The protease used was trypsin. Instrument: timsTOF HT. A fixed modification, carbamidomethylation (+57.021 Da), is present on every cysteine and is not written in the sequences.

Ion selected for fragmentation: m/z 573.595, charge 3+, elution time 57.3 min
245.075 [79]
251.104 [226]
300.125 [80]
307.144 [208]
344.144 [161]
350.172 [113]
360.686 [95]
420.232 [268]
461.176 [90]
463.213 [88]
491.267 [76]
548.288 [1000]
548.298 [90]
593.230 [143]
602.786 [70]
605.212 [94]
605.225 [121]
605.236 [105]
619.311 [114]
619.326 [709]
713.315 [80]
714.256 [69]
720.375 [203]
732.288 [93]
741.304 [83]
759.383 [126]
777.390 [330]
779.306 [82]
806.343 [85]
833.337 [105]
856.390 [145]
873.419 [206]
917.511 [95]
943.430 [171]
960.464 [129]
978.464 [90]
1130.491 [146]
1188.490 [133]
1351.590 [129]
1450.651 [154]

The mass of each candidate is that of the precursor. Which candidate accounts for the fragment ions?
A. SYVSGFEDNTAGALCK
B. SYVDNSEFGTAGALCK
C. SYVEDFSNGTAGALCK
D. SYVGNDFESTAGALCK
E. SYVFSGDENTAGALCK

C fits best. b and y ions matched to peaks: 9 for A, 10 for B, 12 for C, 9 for D and 9 for E.

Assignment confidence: 0.99
Peaks accounted for: 307.144: y2 +CK; 420.232: y3 +L; 491.267: y4 +A; 548.288: y5 +G; 619.326: y6 +A; 720.375: y7 +T; 360.686: y7²⁺; 777.390: y8 +G; 978.464: y10 +SN; 251.104: b2 +SY; 350.172: b3 +V; 741.304: b6 +EDF; 759.383: y8-H2O; 873.419: y9-H2O; 960.464: y10-H2O; 1351.590: y13-H2O; 1450.651: y14-H2O; 713.315: a6; 344.144: int VED